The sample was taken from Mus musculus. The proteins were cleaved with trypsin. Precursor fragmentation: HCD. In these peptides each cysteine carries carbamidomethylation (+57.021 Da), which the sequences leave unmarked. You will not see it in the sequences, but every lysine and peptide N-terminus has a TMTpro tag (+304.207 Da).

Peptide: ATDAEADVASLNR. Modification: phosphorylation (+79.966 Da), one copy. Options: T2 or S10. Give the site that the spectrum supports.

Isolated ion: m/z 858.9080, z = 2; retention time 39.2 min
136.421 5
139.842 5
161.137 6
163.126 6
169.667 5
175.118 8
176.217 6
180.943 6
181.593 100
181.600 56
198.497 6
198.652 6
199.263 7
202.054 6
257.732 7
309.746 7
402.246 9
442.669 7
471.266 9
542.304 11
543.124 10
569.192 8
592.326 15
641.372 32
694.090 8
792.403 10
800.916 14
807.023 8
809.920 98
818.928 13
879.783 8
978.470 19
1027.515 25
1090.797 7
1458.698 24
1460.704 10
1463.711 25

The position is S10, as in ATDAEADVAS(+79.97)LNR. Looking at b3 at 592.326, b5 at 792.403 and b7 at 978.470, the match is with S10, not with T2.

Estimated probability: 99%
Peak annotations: 809.920 parent-H3PO4 2+ | 641.372 y6-H3PO4 | 1027.515 y10-H3PO4 | 978.470 b7 | 592.326 b3 | 542.304 y5-H3PO4 | 792.403 b5 | 402.246 y3 | 471.266 y4-H3PO4 | 175.118 y1